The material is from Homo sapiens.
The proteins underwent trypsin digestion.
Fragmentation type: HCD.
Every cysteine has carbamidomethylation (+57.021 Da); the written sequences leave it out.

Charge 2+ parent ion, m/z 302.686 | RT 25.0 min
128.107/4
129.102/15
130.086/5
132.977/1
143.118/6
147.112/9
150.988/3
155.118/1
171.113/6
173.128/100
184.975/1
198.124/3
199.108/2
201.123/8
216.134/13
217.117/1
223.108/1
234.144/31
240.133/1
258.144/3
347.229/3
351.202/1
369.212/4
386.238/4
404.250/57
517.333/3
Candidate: SLGLSK (prob. 0.45); SIGLSK (prob. 0.45)
Leucine and isoleucine cannot be told apart here.
Measured neutral mass: 603.357 Da
Ions assigned (first sequence): y1-H2O (129.102); y1-NH3 (130.086); internal LG-CO (143.118); y1 (147.112); internal LG (171.113); a2 (173.128); b2 (201.123); y2-H2O (216.134); y2-NH3 (217.117); y2 (234.144); b3-H2O (240.133); b3 (258.144); y3 (347.229); y4-H2O (386.238); y4 (404.250); y5 (517.333)